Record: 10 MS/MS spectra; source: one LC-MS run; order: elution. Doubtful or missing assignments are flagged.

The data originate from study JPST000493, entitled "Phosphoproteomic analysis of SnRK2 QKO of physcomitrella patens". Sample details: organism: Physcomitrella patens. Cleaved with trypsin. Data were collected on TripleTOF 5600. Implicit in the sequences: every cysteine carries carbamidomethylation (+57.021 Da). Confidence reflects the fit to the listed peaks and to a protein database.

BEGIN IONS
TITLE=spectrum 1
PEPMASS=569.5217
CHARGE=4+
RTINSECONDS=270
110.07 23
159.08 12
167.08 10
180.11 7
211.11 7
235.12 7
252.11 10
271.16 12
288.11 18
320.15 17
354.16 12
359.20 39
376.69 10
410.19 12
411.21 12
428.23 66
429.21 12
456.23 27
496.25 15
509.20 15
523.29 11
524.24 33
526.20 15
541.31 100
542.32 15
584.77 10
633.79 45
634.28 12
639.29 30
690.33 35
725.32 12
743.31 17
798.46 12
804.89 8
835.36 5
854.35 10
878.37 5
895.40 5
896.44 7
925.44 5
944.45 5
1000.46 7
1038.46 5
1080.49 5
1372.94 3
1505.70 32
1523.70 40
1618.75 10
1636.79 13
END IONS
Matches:
#1 TGEVHPHHNGEALSGILS[Phospho]PSR, 0.90
Elemental formula: C93H148N31O34P
Precursor mass error: +1.5 ppm
Stretches of unproven order: T1-E3, V4-H5, P6-H8, N9-A12, S14-G15, P19-R21
Ion assignments:
- y3+, 359.20
- y3++, 180.11
- y4+, 526.20
- y5+, 639.29
- y5++, 320.15
- y6++, 376.69
- b3+, 288.11
- b5+, 524.24
- b8+, 895.40
- b12++, 633.79
- b13++, 690.33
- b15+, 1523.70
- b16+, 1636.79
- y4-H3PO4+, 428.23
- y5-H3PO4+, 541.31
- y5-H3PO4++, 271.16
- y8-H3PO4+, 798.46
- y9-H2O++, 496.25
- b14-NH3++, 725.32
- b15-H2O+, 1505.70
- b16-H2O+, 1618.75
- HN internal, 252.11
- imm H, 110.07

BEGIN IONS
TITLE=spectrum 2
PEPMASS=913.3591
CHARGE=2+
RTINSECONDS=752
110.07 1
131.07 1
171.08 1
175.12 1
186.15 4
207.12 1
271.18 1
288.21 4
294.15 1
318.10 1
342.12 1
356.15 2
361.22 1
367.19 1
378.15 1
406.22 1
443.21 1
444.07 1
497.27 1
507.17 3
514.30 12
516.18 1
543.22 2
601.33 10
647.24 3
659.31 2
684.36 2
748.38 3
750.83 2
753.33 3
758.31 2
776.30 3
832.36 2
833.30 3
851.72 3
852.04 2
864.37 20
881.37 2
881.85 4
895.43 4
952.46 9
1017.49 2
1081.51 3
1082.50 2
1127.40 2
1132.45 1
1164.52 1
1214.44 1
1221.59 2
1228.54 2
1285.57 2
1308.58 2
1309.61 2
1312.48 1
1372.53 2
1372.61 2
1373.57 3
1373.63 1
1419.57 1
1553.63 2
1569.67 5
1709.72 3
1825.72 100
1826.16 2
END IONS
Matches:
#1 SAS[Phospho]QSGM[Oxidation]EGFM[Oxidation]SPELR, 0.65
#2 S[Phospho]ASQSGM[Oxidation]EGFM[Oxidation]SPELR, 0.30
Ion assignments under the best match:
- y1+, 175.12
- y2+, 288.21
- y4+, 514.30
- y5+, 601.33
- y6+, 748.38
- y7+, 895.43
- y8+, 952.46
- y9+, 1081.51
- y10+, 1228.54
- y11+, 1285.57
- y12+, 1372.61
- y13++, 750.83
- y2-NH3+, 271.18
- y4-NH3+, 497.27
- y14-H3PO4+, 1569.67
- b4-H3PO4+, 356.15
- b7-H3PO4+, 647.24
- b8-H3PO4+, 776.30
- b9-H3PO4+, 833.30
- b11-H3PO4+, 1127.40
- b12-H3PO4+, 1214.44
- b15-H3PO4+, 1553.63
- precursor-H3PO4++, 864.37
- precursor-CH4SO++, 881.37
- precursor+, 1825.72

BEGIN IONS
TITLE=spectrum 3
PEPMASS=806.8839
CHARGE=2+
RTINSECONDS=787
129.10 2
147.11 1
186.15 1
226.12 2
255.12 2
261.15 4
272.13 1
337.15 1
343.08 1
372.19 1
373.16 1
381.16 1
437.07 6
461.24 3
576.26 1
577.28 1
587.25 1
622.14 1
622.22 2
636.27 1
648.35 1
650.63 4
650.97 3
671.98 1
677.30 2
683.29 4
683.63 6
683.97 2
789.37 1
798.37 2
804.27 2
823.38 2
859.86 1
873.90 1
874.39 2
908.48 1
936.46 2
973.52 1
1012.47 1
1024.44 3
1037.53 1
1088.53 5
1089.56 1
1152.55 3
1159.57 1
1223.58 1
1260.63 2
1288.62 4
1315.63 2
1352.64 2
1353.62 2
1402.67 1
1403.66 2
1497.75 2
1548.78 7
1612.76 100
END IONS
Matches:
#1 DRIGFSM[Oxidation]ITDAENK, 0.90
Elemental formula: C67H109N19O25S
Precursor mass error: -1.9 ppm
Stretches of unproven order: I3-F5, S6-M7
Ion assignments:
- y1+, 147.11
- y2+, 261.15
- y4+, 461.24
- y5+, 576.26
- y6+, 677.30
- y9+, 1024.44
- y13+, 1497.75
- b2+, 272.13
- b7+, 823.38
- b8+, 936.46
- b9+, 1037.53
- b10+, 1152.55
- b11+, 1223.58
- b12+, 1352.64
- y3-H2O+, 372.19
- b9-CH4SO+, 973.52
- b10-CH4SO+, 1088.53
- b11-CH4SO+, 1159.57
- b12-CH4SO+, 1288.62
- b13-CH4SO+, 1402.67
- precursor-NH3++, 798.37
- precursor+, 1612.76

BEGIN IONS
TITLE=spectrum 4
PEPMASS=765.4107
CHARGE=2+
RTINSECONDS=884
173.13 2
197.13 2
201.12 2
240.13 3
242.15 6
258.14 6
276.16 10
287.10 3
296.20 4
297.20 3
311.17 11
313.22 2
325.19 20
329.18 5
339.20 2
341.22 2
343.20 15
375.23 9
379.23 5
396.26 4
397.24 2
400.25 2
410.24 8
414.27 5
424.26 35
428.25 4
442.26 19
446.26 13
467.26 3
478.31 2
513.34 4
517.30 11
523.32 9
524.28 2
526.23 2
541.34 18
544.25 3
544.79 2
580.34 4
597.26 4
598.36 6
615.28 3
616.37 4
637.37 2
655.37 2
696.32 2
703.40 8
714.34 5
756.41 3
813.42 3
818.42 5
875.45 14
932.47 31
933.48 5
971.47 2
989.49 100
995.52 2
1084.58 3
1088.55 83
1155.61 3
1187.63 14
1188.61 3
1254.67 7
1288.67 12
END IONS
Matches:
#1 GAITVVGGGDSVAAVEK, 0.99
Elemental formula: C65H112N18O24
Precursor mass error: -1.9 ppm
Stretches of unproven order: G1-I3, E16-K17
Ion assignments:
- y2+, 276.16
- y3+, 375.23
- y4+, 446.26
- y5+, 517.30
- y6+, 616.37
- y7+, 703.40
- y8+, 818.42
- y9+, 875.45
- y10+, 932.47
- y11+, 989.49
- y12+, 1088.55
- y12++, 544.79
- y13+, 1187.63
- y14+, 1288.67
- b3+, 242.15
- b4+, 343.20
- b5+, 442.26
- b6+, 541.34
- b7+, 598.36
- b8+, 655.37
- b13+, 1084.58
- b14+, 1155.61
- b15+, 1254.67
- y2-H2O+, 258.14
- y4-H2O+, 428.25
- y11-H2O+, 971.47
- b4-H2O+, 325.19
- b5-H2O+, 424.26
- b6-H2O+, 523.32
- b7-H2O+, 580.34
- b8-H2O+, 637.37
- b12-H2O+, 995.52
- a5+, 414.27
- a6+, 513.34
- precursor-H2O++, 756.41
- TV internal, 201.12
- GGGD internal, 287.10
- SVAA internal, 329.18
- VAAV internal, 341.22

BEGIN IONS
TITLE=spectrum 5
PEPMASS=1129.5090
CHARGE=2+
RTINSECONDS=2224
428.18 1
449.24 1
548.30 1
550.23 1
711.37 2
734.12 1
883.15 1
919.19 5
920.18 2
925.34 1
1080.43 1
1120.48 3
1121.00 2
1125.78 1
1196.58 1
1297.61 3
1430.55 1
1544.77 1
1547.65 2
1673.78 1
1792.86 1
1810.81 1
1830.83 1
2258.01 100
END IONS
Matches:
#1 GTGPDSAEM[Oxidation]VTDEGAIYVTSNK, 0.90
Elemental formula: C93H148N24O39S
Precursor mass error: -1.0 ppm
Stretches of unproven order: G1-D5, S6-V10, D12-I16, T19-K22
Ion assignments:
- y4+, 449.24
- y5+, 548.30
- y6+, 711.37
- y11+, 1196.58
- y12+, 1297.61
- y17+, 1830.83
- b5+, 428.18
- b16+, 1547.65
- precursor-NH3++, 1121.00
- precursor+, 2258.01

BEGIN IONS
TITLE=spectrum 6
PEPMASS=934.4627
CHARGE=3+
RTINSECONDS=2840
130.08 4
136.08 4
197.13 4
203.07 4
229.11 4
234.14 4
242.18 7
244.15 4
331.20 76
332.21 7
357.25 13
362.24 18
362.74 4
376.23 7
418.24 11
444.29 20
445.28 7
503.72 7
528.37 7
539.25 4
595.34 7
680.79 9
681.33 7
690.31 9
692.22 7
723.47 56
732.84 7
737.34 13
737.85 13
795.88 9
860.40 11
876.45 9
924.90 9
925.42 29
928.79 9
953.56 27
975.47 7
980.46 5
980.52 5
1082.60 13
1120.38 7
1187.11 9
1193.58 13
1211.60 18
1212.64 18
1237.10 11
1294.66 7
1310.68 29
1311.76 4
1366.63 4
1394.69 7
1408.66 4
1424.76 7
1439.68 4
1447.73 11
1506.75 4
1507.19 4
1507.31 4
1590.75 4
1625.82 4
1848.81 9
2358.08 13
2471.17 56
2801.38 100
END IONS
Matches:
#1 RS[Phospho]PKDDQVVADSIVEEPQNGIIPSK, 0.90
Elemental formula: C116H194N33O45P
Precursor mass error: +0.7 ppm
Stretches of unproven order: R1-V8, V9-A10, D11-I13, P17-I21, S24-K25
Ion assignments:
- y2+, 234.14
- y3+, 331.20
- y4+, 444.29
- y9+, 953.56
- y10+, 1082.60
- y11+, 1211.60
- y12+, 1310.68
- y15+, 1625.82
- b8++, 503.72
- b14+, 1590.75
- b14++, 795.88
- b15++, 860.40
- b16+, 1848.81
- b21+, 2358.08
- b22+, 2471.17
- y1-NH3+, 130.08
- b6-H3PO4+, 681.33
- b11-H3PO4+, 1193.58
- b12-H2O++, 680.79
- b13-H2O++, 737.34
- b22-H3PO4++, 1187.11
- precursor-NH3+++, 928.79
- precursor+, 2801.38
- DS internal, 203.07

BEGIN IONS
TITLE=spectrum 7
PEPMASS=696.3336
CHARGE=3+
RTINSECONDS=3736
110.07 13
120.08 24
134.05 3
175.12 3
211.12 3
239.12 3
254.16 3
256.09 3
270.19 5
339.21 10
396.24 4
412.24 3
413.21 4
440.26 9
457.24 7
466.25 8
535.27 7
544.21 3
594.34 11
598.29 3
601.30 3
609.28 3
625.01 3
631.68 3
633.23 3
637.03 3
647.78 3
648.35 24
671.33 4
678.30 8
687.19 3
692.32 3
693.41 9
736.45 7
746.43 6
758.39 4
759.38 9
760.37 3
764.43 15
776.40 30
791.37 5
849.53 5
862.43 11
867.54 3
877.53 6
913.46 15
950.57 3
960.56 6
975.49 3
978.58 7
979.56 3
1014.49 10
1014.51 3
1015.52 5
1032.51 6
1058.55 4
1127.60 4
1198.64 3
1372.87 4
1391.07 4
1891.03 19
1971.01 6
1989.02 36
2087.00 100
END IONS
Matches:
#1 RLS[Phospho]TPGVALTHQLS[Phospho]FGSR, 0.35
#2 RLST[Phospho]PGVALTHQLS[Phospho]FGSR, 0.30
#3 RLS[Phospho]TPGVALTHQLSFGS[Phospho]R, 0.20
#4 RLST[Phospho]PGVALTHQLSFGS[Phospho]R, 0.15
Ion assignments under the best match:
- y1+, 175.12
- y4+, 466.25
- y5+, 633.23
- b2+, 270.19
- b6+, 692.32
- b7+, 791.37
- b8+, 862.43
- b9+, 975.49
- b12++, 671.33
- y5-H3PO4+, 535.27
- y6-H3PO4+, 648.35
- y7-H3PO4+, 776.40
- y8-H3PO4+, 913.46
- y8-H3PO4++, 457.24
- y9-H3PO4+, 1014.51
- y10-H3PO4+, 1127.60
- y11-H3PO4+, 1198.64
- b3-H3PO4+, 339.21
- b4-H3PO4+, 440.26
- b6-H3PO4+, 594.34
- b7-H3PO4+, 693.41
- b8-H3PO4+, 764.43
- b9-H3PO4+, 877.53
- b10-H3PO4+, 978.58
- b10-H2O+, 1058.55
- b11-H2O++, 598.29
- imm H, 110.07
- imm F, 120.08

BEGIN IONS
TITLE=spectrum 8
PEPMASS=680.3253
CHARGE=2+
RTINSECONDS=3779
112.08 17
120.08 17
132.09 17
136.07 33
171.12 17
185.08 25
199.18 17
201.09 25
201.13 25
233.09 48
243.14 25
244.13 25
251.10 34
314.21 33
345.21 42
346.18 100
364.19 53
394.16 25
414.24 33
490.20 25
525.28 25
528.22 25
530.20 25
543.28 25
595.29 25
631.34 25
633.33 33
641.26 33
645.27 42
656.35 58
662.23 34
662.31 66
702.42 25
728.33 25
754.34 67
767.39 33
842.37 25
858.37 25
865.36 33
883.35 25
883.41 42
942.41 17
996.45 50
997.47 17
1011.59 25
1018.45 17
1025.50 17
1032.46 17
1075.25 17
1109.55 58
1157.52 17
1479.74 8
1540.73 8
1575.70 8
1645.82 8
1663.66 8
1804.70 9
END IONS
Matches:
#1 YSLLEIES[Phospho]PTK, 0.98
Elemental formula: C58H95N12O23P
Precursor mass error: -0.7 ppm
Stretches of unproven order: Y1-S2, L4-E5, E7-S8, P9-K11
Ion assignments:
- y3+, 345.21
- y5+, 641.26
- y6+, 754.34
- y8+, 996.45
- y9+, 1109.55
- b2+, 251.10
- b3+, 364.19
- y4-H3PO4+, 414.24
- y5-H3PO4+, 543.28
- y6-H3PO4+, 656.35
- y7-H2O+, 865.36
- y9-H3PO4+, 1011.59
- b2-H2O+, 233.09
- b3-H2O+, 346.18
- precursor-H3PO4++, 631.34
- SLL internal, 314.21
- imm Y, 136.07

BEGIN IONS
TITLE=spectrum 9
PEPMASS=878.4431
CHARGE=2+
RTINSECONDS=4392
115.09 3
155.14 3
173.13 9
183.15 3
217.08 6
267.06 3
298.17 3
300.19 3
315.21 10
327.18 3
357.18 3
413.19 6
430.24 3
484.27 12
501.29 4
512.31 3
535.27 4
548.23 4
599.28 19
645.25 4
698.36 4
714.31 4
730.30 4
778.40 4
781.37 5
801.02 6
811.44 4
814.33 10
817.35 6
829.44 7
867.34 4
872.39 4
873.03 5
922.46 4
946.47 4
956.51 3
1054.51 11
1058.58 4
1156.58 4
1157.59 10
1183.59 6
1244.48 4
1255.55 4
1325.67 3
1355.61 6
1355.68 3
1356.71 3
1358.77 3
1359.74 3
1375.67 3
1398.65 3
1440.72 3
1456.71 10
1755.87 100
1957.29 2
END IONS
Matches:
#1 TVVTTAEDQIVSVVS[Phospho]K, 0.90
Elemental formula: C72H127N18O30P
Precursor mass error: +0.8 ppm
Stretches of unproven order: T1-V3, T4-E7, D8-Q9, S12-K16
Ion assignments:
- y5+, 599.28
- y6+, 698.36
- y7+, 811.44
- y9+, 1054.51
- y13+, 1456.71
- b3+, 300.19
- b11+, 1157.59
- y3-H3PO4+, 315.21
- y8-NH3+, 922.46
- b5-H2O+, 484.27
- b13-H2O+, 1325.67
- a2+, 173.13
- precursor-H3PO4++, 829.44
- DQI internal, 357.18

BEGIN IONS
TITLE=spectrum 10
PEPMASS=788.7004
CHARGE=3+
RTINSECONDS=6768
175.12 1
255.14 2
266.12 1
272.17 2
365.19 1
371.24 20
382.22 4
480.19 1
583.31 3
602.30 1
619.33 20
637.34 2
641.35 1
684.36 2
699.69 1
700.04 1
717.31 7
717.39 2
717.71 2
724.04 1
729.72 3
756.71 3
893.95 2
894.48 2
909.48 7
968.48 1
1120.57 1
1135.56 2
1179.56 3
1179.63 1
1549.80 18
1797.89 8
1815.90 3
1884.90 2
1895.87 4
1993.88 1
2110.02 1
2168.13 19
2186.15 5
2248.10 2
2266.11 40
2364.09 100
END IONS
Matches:
#1 VGS[Phospho]RPGT[Phospho]PGGVSSRPQTPDVPR, 0.40
#2 VGS[Phospho]RPGTPGGVSS[Phospho]RPQTPDVPR, 0.25
#3 VGS[Phospho]RPGTPGGVS[Phospho]SRPQTPDVPR, 0.20
Ion assignments under the best match:
- y1+, 175.12
- y2+, 272.17
- y3+, 371.24
- y5+, 583.31
- y6+, 684.36
- y8+, 909.48
- y15+, 1549.80
- y18+, 1884.90
- b4+, 480.19
- b19+, 1993.88
- y2-NH3+, 255.14
- y10-NH3+, 1135.56
- y18-H3PO4++, 893.95
- y20-H3PO4+, 2110.02
- b4-H3PO4+, 382.22
- b7-H3PO4+, 717.31
- b19-H3PO4+, 1895.87
- precursor+, 2364.09